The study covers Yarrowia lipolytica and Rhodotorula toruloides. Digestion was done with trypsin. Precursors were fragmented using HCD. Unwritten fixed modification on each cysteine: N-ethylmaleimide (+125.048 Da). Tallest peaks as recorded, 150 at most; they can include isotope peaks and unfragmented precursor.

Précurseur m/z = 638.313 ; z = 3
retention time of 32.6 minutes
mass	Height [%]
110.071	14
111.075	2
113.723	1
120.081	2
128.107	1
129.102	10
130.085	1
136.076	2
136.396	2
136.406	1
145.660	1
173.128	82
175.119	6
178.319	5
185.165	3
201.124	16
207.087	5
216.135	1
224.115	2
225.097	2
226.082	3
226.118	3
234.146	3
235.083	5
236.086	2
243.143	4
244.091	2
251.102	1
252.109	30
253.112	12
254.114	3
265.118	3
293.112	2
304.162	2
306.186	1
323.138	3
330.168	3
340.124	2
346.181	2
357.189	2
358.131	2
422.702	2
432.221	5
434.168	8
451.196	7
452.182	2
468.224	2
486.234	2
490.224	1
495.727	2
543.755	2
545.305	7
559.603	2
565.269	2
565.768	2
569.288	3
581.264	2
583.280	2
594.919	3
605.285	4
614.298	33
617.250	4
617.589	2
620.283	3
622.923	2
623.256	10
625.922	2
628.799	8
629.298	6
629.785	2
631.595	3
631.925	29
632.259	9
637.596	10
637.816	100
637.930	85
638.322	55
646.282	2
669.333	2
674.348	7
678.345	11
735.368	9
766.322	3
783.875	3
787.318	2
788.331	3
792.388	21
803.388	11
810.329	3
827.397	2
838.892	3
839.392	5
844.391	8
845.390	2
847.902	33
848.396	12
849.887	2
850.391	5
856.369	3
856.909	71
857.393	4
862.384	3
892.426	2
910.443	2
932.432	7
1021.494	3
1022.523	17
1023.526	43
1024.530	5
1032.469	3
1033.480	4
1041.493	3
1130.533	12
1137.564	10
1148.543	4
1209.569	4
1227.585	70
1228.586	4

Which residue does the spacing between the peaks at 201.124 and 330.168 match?
The two peaks differ by 129.044; this matches glutamate (E), residue mass 129.043.

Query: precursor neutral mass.
The value is 1911.917 Da, the product of (m/z − 1.00728) and 3.

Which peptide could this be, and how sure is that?
SIENNKPPTEEELQER (high, 99%)

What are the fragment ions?
173.128 -> a2+ | 175.119 -> y1+ | 201.124 -> b2+ | 226.082 -> int(EN-H2O) | 244.091 -> int(EN) | 304.162 -> y2+ | 330.168 -> b3+ | 357.189 -> int(NNK) | 432.221 -> y3+ | 486.234 -> int(ENNK) | 545.305 -> y4+ | 614.298 -> y10++ | 674.348 -> y5+ | 678.345 -> y11++ | 735.368 -> y12++ | 783.875 -> y13-NH3++ | 792.388 -> y13++ | 803.388 -> y6+ | 847.902 -> y14-H2O++ | 848.396 -> y14-H2O++ isotope | 856.909 -> y14++ | 932.432 -> y7+ | 1033.480 -> y8+ | 1130.533 -> y9+ | 1209.569 -> y10-H2O+ | 1227.585 -> y10+ | 1228.586 -> y10+ isotope

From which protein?
Proteophosphoglycan ppg4 (FGENESH: predicted gene_2.508, A0A0K3C9B8, Rhodotorula toruloides), residues 84 to 99; it is shared, with other genes numbering 1.

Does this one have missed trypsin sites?
It has none.

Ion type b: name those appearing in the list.
b2 and b3.

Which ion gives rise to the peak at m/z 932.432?
The annotation at m/z 932.432 is y7+, which stands for the last 7 residues (EEELQER), charge 1+.